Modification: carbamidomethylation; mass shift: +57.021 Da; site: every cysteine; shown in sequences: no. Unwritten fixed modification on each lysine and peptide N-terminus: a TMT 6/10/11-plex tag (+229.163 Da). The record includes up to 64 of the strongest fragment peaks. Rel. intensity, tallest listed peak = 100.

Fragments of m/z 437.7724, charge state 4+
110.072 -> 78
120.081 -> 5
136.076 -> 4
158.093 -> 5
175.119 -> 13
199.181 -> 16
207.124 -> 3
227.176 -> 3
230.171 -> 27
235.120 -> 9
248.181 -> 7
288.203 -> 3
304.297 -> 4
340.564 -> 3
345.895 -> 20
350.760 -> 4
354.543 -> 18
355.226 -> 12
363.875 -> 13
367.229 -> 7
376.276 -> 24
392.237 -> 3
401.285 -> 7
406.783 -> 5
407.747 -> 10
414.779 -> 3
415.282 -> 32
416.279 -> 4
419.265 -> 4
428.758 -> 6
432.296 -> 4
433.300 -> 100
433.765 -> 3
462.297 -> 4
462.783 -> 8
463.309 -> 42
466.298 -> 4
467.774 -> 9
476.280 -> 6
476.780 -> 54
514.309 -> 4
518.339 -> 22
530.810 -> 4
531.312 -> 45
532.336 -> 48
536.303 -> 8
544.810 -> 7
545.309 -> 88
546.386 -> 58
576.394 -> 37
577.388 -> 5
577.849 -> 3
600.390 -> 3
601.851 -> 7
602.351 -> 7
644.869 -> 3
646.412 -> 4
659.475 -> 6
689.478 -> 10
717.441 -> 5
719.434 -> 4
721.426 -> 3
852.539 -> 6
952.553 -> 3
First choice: DKYSHLIGK
P(correct): 98%
Modifications: only the fixed ones
Taxon: Rattus norvegicus
Residues the ladder does not order: D1-S4
Peak annotations: 376.276 y1, 433.300 y2, 546.386 y3, 952.553 b4, 476.780 b4^2+, 545.309 b5^2+, 363.875 b5^3+, 601.851 b6^2+, 433.765 y6-NH3^2+, 467.774 b4-H2O^2+, 536.303 b5-H2O^2+, 199.181 internal LI-CO, 227.176 internal LI, 110.072 imm H, 136.076 imm Y, 230.171 intact tag, 602.351 b6^2+ isotope

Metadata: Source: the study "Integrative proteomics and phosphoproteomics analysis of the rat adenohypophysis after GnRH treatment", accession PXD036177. Origin (species): Rattus norvegicus. The proteins had been digested by trypsin. Note that the data were acquired on Q Exactive HF with HCD fragmentation.